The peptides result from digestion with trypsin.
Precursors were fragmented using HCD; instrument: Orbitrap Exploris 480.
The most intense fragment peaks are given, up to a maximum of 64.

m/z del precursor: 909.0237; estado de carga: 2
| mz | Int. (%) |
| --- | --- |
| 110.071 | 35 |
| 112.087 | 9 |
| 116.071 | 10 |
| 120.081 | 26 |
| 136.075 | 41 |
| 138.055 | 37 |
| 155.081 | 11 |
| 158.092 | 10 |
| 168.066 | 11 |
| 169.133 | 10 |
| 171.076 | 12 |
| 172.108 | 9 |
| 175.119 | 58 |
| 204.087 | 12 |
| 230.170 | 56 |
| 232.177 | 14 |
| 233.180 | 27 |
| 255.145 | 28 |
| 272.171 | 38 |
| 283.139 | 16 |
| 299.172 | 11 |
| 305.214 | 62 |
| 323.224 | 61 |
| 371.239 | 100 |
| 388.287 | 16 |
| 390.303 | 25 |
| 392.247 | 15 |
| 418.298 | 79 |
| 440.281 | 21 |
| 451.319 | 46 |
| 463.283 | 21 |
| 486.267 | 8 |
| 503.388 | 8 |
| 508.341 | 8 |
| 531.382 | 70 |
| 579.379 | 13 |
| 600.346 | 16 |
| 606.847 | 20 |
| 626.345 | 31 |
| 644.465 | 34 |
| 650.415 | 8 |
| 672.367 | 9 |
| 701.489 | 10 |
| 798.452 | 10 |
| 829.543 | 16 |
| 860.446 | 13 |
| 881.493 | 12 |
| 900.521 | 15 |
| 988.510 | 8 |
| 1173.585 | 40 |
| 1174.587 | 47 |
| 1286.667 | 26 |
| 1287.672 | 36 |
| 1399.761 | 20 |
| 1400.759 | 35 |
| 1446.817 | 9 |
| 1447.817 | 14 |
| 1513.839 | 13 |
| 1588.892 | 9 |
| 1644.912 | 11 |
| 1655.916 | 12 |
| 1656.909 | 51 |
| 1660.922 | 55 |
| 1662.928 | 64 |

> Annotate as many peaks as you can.
175.12: y_1 +R, 272.17: y_2 +P, 371.24: y_3 +V, 486.27: y_4 +D, 672.37: y_6 +VS, 860.45: y_8 +ST, 988.51: y_9 +Q, 1173.59: y_11 +GQ, 1286.67: y_12 +I, 1399.76: y_13 +L, 418.30: b_1 +(tmtpro)-L, 531.38: b_2 +L, 644.47: b_3 +I, 701.49: b_4 +G, 829.54: b_5 +Q, 1446.82: b_11, 158.09: y_1-17, 255.15: y_2-17, 390.30: a_1, 503.39: a_2, 299.17: IGQ internal, 112.09: imm. R-17, 305.21: intact tag, 1174.59: y_11 iso1, 1287.67: y_12 iso1, 1447.82: b_11 iso1

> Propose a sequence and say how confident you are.
1. (tmtpro)-LLIGQQSTVSDVPR [99%]